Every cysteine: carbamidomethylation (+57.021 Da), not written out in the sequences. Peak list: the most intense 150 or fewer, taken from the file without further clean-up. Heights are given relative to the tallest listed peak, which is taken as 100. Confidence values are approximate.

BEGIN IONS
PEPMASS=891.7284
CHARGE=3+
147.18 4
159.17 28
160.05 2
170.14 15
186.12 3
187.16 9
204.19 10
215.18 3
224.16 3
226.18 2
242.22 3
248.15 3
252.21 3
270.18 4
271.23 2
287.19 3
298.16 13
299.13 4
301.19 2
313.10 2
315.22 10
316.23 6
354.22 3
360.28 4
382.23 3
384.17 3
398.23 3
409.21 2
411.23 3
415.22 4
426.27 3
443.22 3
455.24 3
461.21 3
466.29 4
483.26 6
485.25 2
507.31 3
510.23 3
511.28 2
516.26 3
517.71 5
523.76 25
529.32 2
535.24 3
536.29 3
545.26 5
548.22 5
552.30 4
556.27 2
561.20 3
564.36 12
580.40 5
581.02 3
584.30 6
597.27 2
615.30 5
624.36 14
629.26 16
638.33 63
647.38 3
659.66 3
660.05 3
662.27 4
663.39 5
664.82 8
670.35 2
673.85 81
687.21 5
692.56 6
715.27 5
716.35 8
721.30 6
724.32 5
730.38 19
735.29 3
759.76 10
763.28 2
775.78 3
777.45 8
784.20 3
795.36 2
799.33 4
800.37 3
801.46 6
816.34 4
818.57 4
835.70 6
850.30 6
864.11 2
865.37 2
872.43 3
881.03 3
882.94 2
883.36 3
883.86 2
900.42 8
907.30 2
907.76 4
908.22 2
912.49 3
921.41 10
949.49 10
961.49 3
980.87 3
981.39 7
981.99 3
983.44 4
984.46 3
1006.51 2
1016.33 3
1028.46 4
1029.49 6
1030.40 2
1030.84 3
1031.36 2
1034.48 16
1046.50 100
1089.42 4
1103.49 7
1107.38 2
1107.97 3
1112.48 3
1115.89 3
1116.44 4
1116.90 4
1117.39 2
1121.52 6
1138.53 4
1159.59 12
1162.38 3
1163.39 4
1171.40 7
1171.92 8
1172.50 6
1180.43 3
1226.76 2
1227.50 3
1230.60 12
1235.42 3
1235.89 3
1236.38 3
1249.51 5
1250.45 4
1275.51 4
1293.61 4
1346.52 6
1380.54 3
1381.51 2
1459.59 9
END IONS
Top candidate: WQQGNVFSCSVMHEALHNHYTQ - fairly confident, 90%
Mods: only the fixed ones
Calculated monoisotopic mass: 2672.1649 Da
Mass error: -0.6 ppm
Backbone bonds with an ion: 13 of 21
Observed mass: 2672.163 Da
Termini: one end was not made by the enzyme
Residues whose order the peaks leave open: W1-Q2, G4-V11
Peak annotations: 147.18 (y1+); 159.17 (immonium W); 248.15 (y2+); 298.16 (b2-NH3+); 315.22 (b2+); 411.23 (y3+); 443.22 (b3+); 548.22 (y4+); 638.33 (b11-H2O++); 662.27 (y5+); 799.33 (y6+); 912.49 (y7+); 983.44 (y8+); 984.46 (y8+ isotope); 1112.48 (y9+); 1249.51 (y10+); 1250.45 (y10+ isotope); 1293.61 (b11+); 1380.54 (y11+); 1381.51 (y11+ isotope)

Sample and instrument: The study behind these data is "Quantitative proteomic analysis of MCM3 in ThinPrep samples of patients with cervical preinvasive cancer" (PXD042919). The biological material was derived from Homo sapiens. The sample: material: cervical cytology cells (ThinPrep liquid-based sample); method: Orbitrap Fusion Lumos, DDA. Proteolytic enzyme: trypsin. MS2 resolution: low (0.5 m/z tolerance).